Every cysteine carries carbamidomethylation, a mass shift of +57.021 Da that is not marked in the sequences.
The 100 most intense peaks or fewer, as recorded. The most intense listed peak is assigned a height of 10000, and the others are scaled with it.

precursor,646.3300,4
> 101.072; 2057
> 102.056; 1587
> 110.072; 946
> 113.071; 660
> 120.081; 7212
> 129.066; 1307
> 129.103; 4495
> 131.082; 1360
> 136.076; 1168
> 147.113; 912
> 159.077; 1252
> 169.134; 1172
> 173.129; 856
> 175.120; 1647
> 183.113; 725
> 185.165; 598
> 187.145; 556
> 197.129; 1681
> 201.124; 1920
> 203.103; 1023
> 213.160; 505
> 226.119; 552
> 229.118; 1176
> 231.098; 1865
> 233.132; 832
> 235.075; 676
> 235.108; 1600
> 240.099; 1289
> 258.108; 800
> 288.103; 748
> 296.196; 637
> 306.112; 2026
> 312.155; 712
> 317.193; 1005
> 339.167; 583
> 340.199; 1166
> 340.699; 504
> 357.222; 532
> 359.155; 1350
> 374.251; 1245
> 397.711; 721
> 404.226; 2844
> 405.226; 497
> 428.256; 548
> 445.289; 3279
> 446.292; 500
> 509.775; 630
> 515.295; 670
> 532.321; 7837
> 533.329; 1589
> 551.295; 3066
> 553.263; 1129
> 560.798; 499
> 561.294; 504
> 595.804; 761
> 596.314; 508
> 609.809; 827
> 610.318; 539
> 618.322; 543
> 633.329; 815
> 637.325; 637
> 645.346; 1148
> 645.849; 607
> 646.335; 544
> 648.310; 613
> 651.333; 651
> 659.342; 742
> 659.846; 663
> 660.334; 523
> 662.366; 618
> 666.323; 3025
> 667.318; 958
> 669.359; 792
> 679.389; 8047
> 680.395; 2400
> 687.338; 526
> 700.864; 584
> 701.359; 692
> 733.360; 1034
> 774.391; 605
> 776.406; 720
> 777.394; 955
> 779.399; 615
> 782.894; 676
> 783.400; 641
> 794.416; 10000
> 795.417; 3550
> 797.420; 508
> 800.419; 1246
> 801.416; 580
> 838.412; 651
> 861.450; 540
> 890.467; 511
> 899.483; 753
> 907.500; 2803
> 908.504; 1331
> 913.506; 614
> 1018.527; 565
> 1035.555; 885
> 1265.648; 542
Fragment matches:
147.11,y1 +K
374.25,y3 +AR
445.29,y4 +A
532.32,y5 +S
679.39,y6 +F
340.20,y6++
794.42,y7 +D
397.71,y7++
907.50,y8 +I
1035.56,y9 +Q
1265.65,y11 +TE
633.33,y11++
159.08,b2 +AS
306.11,b3 +M(ox)
733.36,b7
861.45,b8 +K
553.26,b10++ +ED
609.81,b11++ +I
659.34,b12++ +V
774.39,b14++ +TE
838.41,b15++ +Q
129.10,y1-H2O
357.22,y3-NH3
428.26,y4-NH3
515.30,y5-NH3
662.37,y6-NH3
776.41,y7-H2O
777.39,y7-NH3
890.47,y8-NH3
1018.53,y9-NH3
509.78,y9-NH3++
288.10,b3-H2O
669.36,b7-CH4SO
700.86,b13-H2O++
701.36,b13-NH3++
131.08,a2
646.34,parent++++
173.13,VT-CO internal
183.11,VT-H2O internal
185.17,IV-CO internal
201.12,VT internal
203.10,TE-CO internal
213.16,IV internal
229.12,ID internal
231.10,TE internal
235.08,SM(ox) internal
235.11,FS internal
240.10,EQ-H2O internal
258.11,EQ internal
359.16,TEQ internal
101.07,imm. Q
102.06,imm. E
120.08,imm. F
340.70,y6++ isotope
446.29,y4 isotope
533.33,y5 isotope
659.85,b12++ isotope
680.40,y6 isotope
795.42,y7 isotope
908.50,y8 isotope
Likeliest peptide: ASM(ox)IDKAKEDIVTEQIDFSAARK
Match confidence: 90%
Other contenders: nothing close
Elemental formula: C110H184N30O39S
Calculated monoisotopic mass: 2581.3058 Da
Error: -5.8 ppm
Backbone bonds with an ion: 15 of 22
Protein: PALM2-AKAP2 fusion protein (PALM2AKAP2, Q9Y2D5)
Species: Homo sapiens

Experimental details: The sample material stems from Homo sapiens. The sample: material: primary fibroblasts; treatment: untreated control; extract: nuclear protein fraction; method: LC-MS/MS Q Exactive, data-dependent, label-free. Enzyme used for proteolysis: trypsin. Fragmentation used: HCD.